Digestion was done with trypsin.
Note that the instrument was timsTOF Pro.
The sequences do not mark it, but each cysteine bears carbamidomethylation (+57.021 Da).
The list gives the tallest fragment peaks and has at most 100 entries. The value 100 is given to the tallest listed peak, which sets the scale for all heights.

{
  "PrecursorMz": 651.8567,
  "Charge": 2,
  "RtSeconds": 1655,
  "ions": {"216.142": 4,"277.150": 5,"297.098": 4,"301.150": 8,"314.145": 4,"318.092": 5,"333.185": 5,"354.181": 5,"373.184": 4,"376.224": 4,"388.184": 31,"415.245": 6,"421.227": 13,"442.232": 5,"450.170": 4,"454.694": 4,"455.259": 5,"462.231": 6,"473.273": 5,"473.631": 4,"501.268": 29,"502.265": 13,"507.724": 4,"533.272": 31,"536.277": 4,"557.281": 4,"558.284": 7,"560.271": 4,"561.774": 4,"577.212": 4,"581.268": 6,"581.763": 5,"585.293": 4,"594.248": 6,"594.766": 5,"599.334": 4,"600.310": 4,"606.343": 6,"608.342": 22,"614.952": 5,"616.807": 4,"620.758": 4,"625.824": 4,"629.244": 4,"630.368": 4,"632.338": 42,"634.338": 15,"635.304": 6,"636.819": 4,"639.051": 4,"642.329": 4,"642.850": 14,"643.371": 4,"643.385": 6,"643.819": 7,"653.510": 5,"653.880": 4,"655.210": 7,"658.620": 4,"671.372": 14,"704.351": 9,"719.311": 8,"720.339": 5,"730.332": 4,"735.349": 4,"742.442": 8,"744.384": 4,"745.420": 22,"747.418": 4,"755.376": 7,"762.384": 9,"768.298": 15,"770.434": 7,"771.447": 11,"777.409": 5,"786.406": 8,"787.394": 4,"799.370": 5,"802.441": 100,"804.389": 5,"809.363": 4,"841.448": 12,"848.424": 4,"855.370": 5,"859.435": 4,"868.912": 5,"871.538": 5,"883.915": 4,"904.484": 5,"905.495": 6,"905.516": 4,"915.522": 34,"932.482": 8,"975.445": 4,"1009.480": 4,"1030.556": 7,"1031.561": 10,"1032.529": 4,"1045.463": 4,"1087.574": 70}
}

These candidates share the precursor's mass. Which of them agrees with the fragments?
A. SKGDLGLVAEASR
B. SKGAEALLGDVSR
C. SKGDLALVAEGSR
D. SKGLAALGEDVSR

The answer is SKGDLGLVAEASR, option A. Count the b and y ions that match: 15 for A, 5 for B, 7 for C and 3 for D.

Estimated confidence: very high, 99%
Peak annotations: internal KGD 301.150 | y3 333.185 | b4 388.184 | y4 462.231 | a5 473.273 | b5 501.268 | y5 533.272 | b6 558.284 | y12-H2O^2 599.334 | y12^2 608.342 | y6 632.338 | p-H2O^2 642.850 | b7 671.372 | a8 742.442 | y7 745.420 | b8 770.434 | y8 802.441 | y9 915.522 | y10 1030.556 | y11 1087.574